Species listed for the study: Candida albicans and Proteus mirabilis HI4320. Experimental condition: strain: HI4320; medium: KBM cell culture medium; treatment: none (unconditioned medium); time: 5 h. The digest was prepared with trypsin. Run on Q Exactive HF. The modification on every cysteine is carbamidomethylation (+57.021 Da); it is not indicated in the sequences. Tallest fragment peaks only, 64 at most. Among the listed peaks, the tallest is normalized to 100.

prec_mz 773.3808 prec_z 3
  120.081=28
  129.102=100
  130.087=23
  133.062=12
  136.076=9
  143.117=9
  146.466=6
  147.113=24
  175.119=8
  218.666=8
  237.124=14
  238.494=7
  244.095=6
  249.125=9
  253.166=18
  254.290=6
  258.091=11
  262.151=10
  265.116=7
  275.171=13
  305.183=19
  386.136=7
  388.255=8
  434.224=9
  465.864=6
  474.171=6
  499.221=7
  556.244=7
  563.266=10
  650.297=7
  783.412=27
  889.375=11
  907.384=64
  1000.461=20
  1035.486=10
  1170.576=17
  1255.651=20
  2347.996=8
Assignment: (+26)-IRFPQDCGIGIKPCSEEGTK
Confidence in the match: low
Runners-up: nothing close
Ions assigned: imm. F 120.081 | y1-H2O 129.102 | y1-NH3 130.087 | y1 147.113 | internal QD 244.095 | internal PC 258.091 | b4-NH3++ 262.151 | y3 305.183 | y4 434.224 | y5 563.266 | y6 650.297 | b6 783.412 | y8-H2O 889.375 | y8 907.384 | b8 1000.461 | y9 1035.486 | b10 1170.576